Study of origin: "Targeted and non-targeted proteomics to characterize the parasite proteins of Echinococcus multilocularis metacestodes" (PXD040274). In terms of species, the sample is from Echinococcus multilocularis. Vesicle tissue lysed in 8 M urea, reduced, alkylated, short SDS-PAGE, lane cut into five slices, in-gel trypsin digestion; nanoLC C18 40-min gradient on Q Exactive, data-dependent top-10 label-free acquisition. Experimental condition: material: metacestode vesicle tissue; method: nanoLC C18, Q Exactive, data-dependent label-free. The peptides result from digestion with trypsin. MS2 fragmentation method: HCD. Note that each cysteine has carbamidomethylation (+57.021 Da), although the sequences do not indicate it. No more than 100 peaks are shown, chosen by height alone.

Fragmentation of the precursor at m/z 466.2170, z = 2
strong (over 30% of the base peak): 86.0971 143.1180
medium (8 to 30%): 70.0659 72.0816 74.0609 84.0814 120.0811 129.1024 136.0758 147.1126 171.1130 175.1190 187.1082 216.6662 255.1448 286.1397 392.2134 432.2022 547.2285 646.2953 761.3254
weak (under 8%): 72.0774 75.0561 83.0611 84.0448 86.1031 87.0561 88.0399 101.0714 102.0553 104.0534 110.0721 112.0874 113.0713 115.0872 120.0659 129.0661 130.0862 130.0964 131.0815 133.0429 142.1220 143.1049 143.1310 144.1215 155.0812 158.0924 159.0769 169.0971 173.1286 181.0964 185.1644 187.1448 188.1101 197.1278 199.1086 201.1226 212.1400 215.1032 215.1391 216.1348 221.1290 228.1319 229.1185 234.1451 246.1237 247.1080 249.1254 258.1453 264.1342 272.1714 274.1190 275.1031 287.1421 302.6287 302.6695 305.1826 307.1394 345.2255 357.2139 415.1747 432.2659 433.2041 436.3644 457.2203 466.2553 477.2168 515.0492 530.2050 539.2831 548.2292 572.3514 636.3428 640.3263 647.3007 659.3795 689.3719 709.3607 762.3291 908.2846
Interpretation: GLDVDCPR (firm, 99%)
PTMs: only the fixed ones | Precursor mass error: -3.7 ppm | Explained intensity: 63% | Source protein: glutamine--fructose-6-phosphate transaminase (isomerizing) (EmuJ_000097800, A0A087VYF2) | Protein's organism: Echinococcus multilocularis
Fragment annotation: 70.07 immonium P, 72.08 immonium V, 86.10 immonium L/I, 88.04 immonium D, 112.09 immonium R-NH3, 133.04 immonium C(cam), 143.12 a2, 144.12 a2 13C, 158.09 y1-NH3, 171.11 b2, 175.12 y1, 187.11 int DV-CO, 188.11 int DV-CO 13C, 201.12 int LD-CO, 215.10 int DV, 229.12 int LD, 255.14 y2-NH3, 258.15 a3, 272.17 y2, 274.12 y4(2+), 286.14 b3, 287.14 b3 13C, 415.17 y3-NH3, 432.20 y3, 433.20 y3 13C, 530.21 y4-NH3, 547.23 y4, 548.23 y4 13C, 646.30 y5, 647.30 y5 13C, 761.33 y6, 762.33 y6 13C
Probable co-eluting peptide: QYTFSASK [z=2] - 147.11 y1, 234.15 y2, 305.18 y3, 392.21 y4, 539.28 y5, 640.33 y6